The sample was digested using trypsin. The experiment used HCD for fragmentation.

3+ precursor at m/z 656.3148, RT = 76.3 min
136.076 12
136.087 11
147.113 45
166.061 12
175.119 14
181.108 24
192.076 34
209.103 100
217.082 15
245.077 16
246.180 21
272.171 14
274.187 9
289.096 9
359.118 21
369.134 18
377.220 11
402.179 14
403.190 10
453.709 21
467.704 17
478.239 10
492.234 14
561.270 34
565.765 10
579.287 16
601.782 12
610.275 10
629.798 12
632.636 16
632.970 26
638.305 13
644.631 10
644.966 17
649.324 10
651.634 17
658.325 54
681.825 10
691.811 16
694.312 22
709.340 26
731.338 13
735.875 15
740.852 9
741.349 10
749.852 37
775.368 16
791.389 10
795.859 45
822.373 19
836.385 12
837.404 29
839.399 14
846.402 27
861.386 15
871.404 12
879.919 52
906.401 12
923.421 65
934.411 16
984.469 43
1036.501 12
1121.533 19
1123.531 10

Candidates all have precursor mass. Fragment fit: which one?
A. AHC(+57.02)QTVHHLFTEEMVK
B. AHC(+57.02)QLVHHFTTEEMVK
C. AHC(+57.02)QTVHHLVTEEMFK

AHC(+57.02)QLVHHFTTEEMVK, listed as B. Match counts for b and y ions: 10 for A, 20 for B and 5 for C.

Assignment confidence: near certain
Peak assignments:
147.113  y1+
246.180  y2+
377.220  y3+
837.404  y7+
984.469  y8+
1121.533  y9+
561.270  y9++
629.798  y10++
735.875  y12++
879.919  y14++
632.636  y15+++
209.103  b2+
369.134  b3+
610.275  b5+
709.340  b6+
846.402  b7+
492.234  b8++
565.765  b9++
731.338  b12++
795.859  b13++
861.386  b14++
791.389  y13-NH3++
871.404  y14-NH3++
181.108  a2+
289.096  internal C(+57.02)Q
402.179  internal C(+57.02)QL
632.970  y15+++ isotope
Probable co-eluting peptide: DENIHTSHITQDEFQR [z=3] - y1+ 175.119, b2+ 245.077, b3+ 359.118, y4+ 579.287, y5+ 694.312, y6+ 822.373, y7+ 923.421, y8+ 1036.501